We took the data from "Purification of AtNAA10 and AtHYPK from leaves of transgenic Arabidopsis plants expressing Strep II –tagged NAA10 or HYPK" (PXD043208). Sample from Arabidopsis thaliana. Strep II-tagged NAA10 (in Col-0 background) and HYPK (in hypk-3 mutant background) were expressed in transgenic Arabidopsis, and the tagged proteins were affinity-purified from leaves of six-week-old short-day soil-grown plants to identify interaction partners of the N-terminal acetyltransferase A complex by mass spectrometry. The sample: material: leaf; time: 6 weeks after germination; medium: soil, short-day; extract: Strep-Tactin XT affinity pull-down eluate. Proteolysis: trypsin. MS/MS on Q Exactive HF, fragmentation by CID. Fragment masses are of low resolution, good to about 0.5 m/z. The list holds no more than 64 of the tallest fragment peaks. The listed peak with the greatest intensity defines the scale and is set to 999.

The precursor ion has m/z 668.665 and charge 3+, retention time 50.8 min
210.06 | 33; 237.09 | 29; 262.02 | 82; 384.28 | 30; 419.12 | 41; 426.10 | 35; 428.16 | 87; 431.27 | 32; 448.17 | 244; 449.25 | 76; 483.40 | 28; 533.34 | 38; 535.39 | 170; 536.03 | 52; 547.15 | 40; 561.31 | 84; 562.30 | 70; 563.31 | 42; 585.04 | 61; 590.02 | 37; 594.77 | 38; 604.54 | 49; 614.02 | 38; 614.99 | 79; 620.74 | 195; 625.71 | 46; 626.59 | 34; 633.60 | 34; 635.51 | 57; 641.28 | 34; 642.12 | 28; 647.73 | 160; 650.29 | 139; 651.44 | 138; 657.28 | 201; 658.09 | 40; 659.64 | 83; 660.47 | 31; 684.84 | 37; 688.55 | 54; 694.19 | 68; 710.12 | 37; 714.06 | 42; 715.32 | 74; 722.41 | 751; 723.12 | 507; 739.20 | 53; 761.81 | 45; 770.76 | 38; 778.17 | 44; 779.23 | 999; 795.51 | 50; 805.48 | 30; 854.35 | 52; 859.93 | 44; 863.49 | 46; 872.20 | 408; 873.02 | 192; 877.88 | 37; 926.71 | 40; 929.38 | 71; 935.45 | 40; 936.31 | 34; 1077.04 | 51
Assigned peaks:
y8: 854.35
y8^2+: 428.16
y10^2+ +SQ: 535.39
y11^2+ +V: 585.04
y12^2+ +A: 620.74
y14^2+ +GF: 722.41
y15^2+ +I: 779.23
y16^2+ +W: 872.20
b2 +M(ox)N: 262.02
b3 +W: 448.17
b4 +I: 561.31
b8: 935.45
b3 isotope: 449.25
Proposed peptide: M(ox)NWIGFAVSQHLNANASK
Posterior probability: 99%
Competing matches: none close
PTMs: oxidation on M1
Formula: C88H134N26O26S
Calculated monoisotopic mass: 2002.9683 Da
Precursor neutral mass: 2002.973 Da
Order taken from the database: M1-N2, G5-F6, S9-Q10, H11-K18